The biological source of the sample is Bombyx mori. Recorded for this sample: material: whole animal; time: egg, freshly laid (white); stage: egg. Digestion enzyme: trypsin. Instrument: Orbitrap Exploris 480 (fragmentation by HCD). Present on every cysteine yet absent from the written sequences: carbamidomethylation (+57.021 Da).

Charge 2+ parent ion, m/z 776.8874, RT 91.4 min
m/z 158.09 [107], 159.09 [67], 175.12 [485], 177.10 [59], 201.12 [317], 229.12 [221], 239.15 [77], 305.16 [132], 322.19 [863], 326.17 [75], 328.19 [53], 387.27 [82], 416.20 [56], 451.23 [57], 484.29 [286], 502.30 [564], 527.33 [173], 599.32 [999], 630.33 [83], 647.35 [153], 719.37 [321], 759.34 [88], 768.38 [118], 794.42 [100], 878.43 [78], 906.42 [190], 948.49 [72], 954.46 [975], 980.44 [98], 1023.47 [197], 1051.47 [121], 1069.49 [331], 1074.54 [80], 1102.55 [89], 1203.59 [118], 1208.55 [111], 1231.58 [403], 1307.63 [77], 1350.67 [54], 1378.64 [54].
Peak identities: y1 = 175.12, y2 = 322.19, y3 = 451.23, y5 = 647.35, y6 = 794.42, y7 = 954.46, y8 = 1069.49, y11++ = 719.37, b2 = 229.12, b3 = 328.19, b4 = 484.29, b5 = 599.32, b6 = 759.34, b7 = 906.42, b9 = 1102.55, b10 = 1231.58, b11 = 1378.64, y1-NH3 = 158.09, y2-NH3 = 305.16, y5-NH3 = 630.33, y8-H2O = 1051.47, y9-NH3 = 1208.55, y10-NH3 = 1307.63, a2 = 201.12, a7 = 878.43, a9 = 1074.54, a10 = 1203.59, precursor-NH3++ = 768.38, int(PVE) = 326.17
Proposed peptides:
1. DIVRDCFPVEFR | 0.99
Chemical formula: C69H105N19O20S | Calculated mass: 1551.7504 Da | Neutral mass: 1551.760 Da